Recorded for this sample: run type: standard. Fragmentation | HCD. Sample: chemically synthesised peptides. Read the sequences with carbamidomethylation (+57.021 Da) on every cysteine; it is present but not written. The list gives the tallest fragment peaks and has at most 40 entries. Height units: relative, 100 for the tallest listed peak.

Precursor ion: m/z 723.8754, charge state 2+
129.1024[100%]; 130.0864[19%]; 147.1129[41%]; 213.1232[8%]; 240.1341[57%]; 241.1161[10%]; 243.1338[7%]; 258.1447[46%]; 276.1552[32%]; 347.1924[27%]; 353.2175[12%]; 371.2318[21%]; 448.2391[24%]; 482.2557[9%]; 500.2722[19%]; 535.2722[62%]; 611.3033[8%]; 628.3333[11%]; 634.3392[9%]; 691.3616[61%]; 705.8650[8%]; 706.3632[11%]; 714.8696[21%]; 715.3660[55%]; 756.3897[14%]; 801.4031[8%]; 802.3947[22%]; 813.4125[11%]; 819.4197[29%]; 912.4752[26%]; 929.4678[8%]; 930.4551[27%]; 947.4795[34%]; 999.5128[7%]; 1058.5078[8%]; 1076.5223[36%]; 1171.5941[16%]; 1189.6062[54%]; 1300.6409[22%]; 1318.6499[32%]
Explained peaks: y1 147.1129; y2 276.1552; y3 347.1924; y4 448.2391; y5 535.2722; y6 634.3392; y7 691.3616; y8 819.4197; y9 947.4795; y10 1076.5223; y11 1189.6062; y12 1318.6499; b2 258.1447; b3 371.2318; b4 500.2722; b5 628.3333; b6 756.3897; b7 813.4125; b8 912.4752; b9 999.5128; b11 1171.5941; b12 1300.6409; y1-H2O 129.1024; y1-NH3 130.0864; y8-H2O 801.4031; y8-NH3 802.3947; y9-H2O 929.4678; y9-NH3 930.4551; y10-H2O 1058.5078; b2-H2O 240.1341; b2-NH3 241.1161; b3-H2O 353.2175; b4-H2O 482.2557; b5-NH3 611.3033; parent-H2O++ 714.8696; parent-NH3++ 715.3660; internal EL 243.1338
Best match: KELEQQGVSTAEK (99%)
Mass error: +0.0 ppm
Intensity explained: 97%
Observed mass: 1445.736 Da